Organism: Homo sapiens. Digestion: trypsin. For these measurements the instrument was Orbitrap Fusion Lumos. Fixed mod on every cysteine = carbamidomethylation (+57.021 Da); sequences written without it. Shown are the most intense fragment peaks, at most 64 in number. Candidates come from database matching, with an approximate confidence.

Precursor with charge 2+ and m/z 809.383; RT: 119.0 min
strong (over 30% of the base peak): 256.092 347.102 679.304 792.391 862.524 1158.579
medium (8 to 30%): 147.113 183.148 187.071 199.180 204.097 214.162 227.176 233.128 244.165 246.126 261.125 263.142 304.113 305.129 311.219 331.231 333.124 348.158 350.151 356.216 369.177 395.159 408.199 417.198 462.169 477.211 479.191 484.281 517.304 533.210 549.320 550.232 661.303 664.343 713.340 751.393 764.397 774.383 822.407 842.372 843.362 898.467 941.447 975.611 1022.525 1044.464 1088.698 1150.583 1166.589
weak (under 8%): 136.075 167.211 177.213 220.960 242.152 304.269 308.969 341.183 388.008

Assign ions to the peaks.
y10	1158.579
b3	347.102
y7	751.393
b2	187.071
y8	898.467
int. FAE	348.158
y1	147.113
y5	517.304
immonium Y	136.075

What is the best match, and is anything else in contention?
GECLPYFSFAEVAK (confidence 0.99)